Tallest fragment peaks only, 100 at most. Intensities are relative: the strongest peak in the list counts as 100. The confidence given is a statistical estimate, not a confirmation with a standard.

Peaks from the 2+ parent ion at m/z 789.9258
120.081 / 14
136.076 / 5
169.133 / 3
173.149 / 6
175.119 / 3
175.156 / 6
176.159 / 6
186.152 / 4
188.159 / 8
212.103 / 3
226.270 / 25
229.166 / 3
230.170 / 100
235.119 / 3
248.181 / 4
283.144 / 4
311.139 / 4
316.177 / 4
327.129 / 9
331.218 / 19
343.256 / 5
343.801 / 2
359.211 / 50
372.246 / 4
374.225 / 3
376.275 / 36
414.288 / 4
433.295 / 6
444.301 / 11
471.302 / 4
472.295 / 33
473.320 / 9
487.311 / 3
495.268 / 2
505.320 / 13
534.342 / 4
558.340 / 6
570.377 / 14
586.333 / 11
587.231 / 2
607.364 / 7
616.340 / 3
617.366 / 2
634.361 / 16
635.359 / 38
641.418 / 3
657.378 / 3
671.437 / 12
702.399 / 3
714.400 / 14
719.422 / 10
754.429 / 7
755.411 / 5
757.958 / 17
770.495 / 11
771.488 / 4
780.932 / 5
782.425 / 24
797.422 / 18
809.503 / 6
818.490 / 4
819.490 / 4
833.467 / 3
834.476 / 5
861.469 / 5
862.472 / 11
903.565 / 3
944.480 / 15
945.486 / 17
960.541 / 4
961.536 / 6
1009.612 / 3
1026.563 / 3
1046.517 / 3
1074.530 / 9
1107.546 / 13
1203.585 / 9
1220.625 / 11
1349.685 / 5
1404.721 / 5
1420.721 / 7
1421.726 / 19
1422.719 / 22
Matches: {"[+229.1629]-ELYFYEEK[+229.1629]": "confident, 99%"}
Modified residues: a TMT 6/10/11-plex tag on the N-terminus and a TMT 6/10/11-plex tag on K8
Formula: C70[13C]8H113N11[15N]2O21
Mass error: -0.8 ppm
Intensity explained: 56%
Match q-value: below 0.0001
From protein: Transcription initiation factor TFIID subunit 6 (TAF6, P49848)
Protein positions: 103-110
Species: Homo sapiens
Neutral mass: 1577.837 Da
Residues whose order the peaks leave open: none
Ions assigned:
- 376.275: y1
- 505.320: y2
- 634.361: y3
- 797.422: y4
- 944.480: y5
- 1107.546: y6
- 1220.625: y7
- 359.211: b1
- 472.295: b2
- 635.359: b3
- 782.425: b4
- 945.486: b5
- 1074.530: b6
- 1203.585: b7
- 487.311: y2-H2O
- 616.340: y3-H2O
- 331.218: a1
- 444.301: a2
- 607.364: a3
- 754.429: a4
- 283.144: int. YF-CO
- 311.139: int. YF
- 120.081: imm(F)
- 136.076: imm(Y)
- 230.170: tag ion

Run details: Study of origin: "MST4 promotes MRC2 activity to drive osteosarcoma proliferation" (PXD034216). The sample analysed here came from Homo sapiens. The sample: strain: SaOS-2; material: osteosarcoma cells; tmt mix: MST4 overexpression and empty vector control, three replicates each. The proteins had been digested by trypsin. For these measurements the instrument was Orbitrap Fusion and fragmentation was done by HCD.